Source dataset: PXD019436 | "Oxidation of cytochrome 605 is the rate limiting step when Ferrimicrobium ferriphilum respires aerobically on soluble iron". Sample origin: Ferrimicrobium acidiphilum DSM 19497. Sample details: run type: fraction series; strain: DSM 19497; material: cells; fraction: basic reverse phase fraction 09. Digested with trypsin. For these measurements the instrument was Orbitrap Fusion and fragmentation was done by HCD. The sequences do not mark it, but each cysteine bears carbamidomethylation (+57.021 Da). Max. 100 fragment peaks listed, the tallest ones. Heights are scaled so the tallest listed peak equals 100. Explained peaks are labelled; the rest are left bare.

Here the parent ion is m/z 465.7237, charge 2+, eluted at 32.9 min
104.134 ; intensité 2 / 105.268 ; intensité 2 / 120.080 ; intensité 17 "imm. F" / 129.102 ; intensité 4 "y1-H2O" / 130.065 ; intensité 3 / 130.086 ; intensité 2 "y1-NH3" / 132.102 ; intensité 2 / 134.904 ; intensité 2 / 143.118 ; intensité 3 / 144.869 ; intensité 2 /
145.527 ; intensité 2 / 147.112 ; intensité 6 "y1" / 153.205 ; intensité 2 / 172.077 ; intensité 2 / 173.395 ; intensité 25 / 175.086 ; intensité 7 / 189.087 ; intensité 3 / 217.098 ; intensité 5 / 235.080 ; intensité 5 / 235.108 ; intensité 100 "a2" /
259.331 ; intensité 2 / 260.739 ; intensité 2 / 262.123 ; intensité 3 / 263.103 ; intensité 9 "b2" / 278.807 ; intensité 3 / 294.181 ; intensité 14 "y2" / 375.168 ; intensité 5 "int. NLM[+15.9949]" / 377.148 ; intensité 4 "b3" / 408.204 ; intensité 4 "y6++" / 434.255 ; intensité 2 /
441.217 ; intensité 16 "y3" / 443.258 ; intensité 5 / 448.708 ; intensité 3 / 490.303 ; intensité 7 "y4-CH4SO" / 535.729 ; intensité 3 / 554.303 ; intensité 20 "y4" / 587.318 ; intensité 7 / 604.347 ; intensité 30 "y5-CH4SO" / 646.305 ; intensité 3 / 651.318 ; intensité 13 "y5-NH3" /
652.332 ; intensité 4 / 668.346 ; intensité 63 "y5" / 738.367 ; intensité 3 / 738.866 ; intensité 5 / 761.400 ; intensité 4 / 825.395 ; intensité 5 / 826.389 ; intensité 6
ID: DFNLM[+15.9949]FK
Estimated probability: 99%
Precursor mass error: +1.2 ppm | Share of listed intensity explained: 72% | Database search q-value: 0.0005